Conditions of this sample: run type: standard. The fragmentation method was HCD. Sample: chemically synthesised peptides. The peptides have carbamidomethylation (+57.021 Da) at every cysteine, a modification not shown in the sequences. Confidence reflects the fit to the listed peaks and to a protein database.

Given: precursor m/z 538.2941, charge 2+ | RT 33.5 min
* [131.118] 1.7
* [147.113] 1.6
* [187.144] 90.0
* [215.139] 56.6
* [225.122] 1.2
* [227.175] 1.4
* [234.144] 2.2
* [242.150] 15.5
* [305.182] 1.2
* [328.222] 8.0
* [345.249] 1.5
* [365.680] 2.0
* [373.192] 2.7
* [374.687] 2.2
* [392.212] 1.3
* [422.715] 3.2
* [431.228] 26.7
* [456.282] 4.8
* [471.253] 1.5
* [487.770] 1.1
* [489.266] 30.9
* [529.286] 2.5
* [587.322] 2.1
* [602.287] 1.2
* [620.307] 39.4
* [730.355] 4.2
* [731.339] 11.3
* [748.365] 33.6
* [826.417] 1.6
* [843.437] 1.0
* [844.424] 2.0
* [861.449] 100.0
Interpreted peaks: y_1 +K at 147.113; y_2 +S at 234.144; y_3 +A at 305.182; y_4 +S at 392.212; y_5 +P at 489.266; y_6 +M at 620.307; y_7 +Q at 748.365; y_7^2 at 374.687; y_8 +L at 861.449; y_8^2 at 431.228; y_9^2 +I at 487.770; b_2 +TI at 215.139; b_3 +L at 328.222; b_4 +Q at 456.282; b_5 +M at 587.322; y_5-H2O at 471.253; y_7-H2O at 730.355; y_7-NH3 at 731.339; y_7-H2O^2 at 365.680; y_8-H2O at 843.437; y_8-NH3 at 844.424; y_8-NH3^2 at 422.715; a_2 at 187.144; p-H2O^2 at 529.286; int(IL) at 227.175; int(LQ) at 242.150; int(LQM) at 373.192
Call: TILQMPSASK [0.99]
Mods: none
Explained intensity: 98%
Backbone bonds with an ion: 9 of 9
Neutral mass: 1074.574 Da
Stretches of unproven order: none